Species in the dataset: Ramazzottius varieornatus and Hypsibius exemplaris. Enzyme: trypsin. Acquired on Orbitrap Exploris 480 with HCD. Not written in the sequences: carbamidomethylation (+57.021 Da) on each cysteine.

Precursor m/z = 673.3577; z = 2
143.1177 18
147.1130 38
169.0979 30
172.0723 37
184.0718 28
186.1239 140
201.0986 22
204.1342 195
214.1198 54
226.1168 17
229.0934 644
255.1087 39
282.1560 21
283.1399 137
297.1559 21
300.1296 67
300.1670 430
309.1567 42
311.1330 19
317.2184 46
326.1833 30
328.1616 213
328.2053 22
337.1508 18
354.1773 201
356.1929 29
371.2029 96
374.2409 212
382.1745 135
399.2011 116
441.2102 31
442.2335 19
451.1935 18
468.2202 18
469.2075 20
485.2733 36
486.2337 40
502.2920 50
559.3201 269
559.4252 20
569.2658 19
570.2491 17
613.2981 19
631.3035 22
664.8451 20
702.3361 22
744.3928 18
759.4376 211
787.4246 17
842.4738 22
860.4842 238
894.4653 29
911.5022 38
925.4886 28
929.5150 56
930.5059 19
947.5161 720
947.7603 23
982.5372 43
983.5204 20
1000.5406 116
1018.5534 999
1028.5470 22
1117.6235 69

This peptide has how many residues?
15 residues.

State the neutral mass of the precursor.
The m/z less the proton mass (1.00728), all multiplied by 2, is 1344.701 Da.

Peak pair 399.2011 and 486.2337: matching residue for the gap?
Taking the difference yields 87.0326, in agreement with serine (S), residue mass 87.0320.

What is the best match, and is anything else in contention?
GGNVASTSLGQGIGK
Estimated probability: 0.99
Next best: nothing close

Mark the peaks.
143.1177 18 ?
147.1130 38 y1
169.0979 30 ?
172.0723 37 GN internal
184.0718 28 ?
186.1239 140 y2-H2O
201.0986 22 a3
204.1342 195 y2
214.1198 54 NV internal
226.1168 17 ?
229.0934 644 b3
255.1087 39 ?
282.1560 21 ?
283.1399 137 ?
297.1559 21 ?
300.1296 67 ?
300.1670 430 a4
309.1567 42 ?
311.1330 19 b4-NH3
317.2184 46 y3
326.1833 30 ?
328.1616 213 b4
328.2053 22 ?
337.1508 18 ?
354.1773 201 ?
356.1929 29 LGQG internal
371.2029 96 a5
374.2409 212 y4
382.1745 135 b5-NH3
399.2011 116 b5
441.2102 31 ?
442.2335 19 ?
451.1935 18 ?
468.2202 18 b6-H2O
469.2075 20 b6-NH3
485.2733 36 y5-NH3
486.2337 40 b6
502.2920 50 ?
559.3201 269 y6
559.4252 20 ?
569.2658 19 b7-H2O
570.2491 17 b7-NH3
613.2981 19 ?
631.3035 22 ?
664.8451 20 prec-NH3 2+
702.3361 22 ?
744.3928 18 ?
759.4376 211 y8
787.4246 17 ?
842.4738 22 y9-H2O
860.4842 238 y9
894.4653 29 ?
911.5022 38 ?
925.4886 28 ?
929.5150 56 ?
930.5059 19 ?
947.5161 720 y10
947.7603 23 ?
982.5372 43 ?
983.5204 20 ?
1000.5406 116 y11-H2O
1018.5534 999 y11
1028.5470 22 ?
1117.6235 69 y12

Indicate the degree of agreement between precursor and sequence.
We calculate m/z 673.3571, so the error is +0.8 ppm.

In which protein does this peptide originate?
Uncharacterized protein (RvY_00879-1, A0A1D1ULI0, Ramazzottius varieornatus), residues 838 to 852.

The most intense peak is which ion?
Peak at m/z 1018.5534, assigned y11: the last 11 residues (ASTSLGQGIGK), charge 1+.